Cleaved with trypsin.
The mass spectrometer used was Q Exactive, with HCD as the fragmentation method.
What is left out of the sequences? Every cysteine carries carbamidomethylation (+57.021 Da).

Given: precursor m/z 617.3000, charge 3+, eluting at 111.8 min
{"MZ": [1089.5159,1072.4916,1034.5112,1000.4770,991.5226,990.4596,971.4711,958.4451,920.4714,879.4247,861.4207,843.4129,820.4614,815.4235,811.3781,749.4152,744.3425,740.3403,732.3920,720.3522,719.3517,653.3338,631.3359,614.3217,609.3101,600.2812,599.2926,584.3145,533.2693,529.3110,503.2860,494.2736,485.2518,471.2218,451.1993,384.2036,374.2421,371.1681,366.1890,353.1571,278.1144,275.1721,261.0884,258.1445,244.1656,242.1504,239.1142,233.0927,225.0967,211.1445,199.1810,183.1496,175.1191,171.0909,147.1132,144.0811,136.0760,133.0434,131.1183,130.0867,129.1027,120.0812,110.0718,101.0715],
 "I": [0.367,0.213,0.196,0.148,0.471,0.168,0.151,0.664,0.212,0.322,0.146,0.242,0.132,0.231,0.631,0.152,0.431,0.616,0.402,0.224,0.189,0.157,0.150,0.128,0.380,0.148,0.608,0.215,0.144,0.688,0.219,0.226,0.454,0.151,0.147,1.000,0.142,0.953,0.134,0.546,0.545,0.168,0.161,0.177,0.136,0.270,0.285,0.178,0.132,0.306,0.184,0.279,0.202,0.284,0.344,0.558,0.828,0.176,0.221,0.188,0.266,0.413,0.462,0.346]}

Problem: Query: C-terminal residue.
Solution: It is lysine (K).

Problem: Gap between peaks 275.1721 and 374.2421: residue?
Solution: Observed difference: 99.0700. Matching residue: valine (V). Residue mass: 99.0684.

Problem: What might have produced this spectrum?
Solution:
* LPLMECVQM[Oxidation]TQEVQK | near certain, 99%

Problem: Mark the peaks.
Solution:
101.0715 → imm. Q
129.1027 → y1-18
130.0867 → y1-17
133.0434 → imm. C(cam)
147.1132 → y1
183.1496 → a2
211.1445 → b2
258.1445 → y2-17
275.1721 → y2
374.2421 → y3
503.2860 → y4
584.3145 → b5
614.3217 → y5-17
631.3359 → y5
732.3920 → y6
744.3425 → b6
811.3781 → y13-18^2+
815.4235 → y7-64
843.4129 → b7
861.4207 → y7-18
879.4247 → y7
971.4711 → b8
990.4596 → y8-17
1089.5159 → y9-17
Probable co-eluting peptide: YNFAMDVYGR, charge 2, m/z 618.28; its peaks: y1 175.1191, b2 278.1144, y4 494.2736, y6 740.3403, y8 958.4451, y9 1072.4916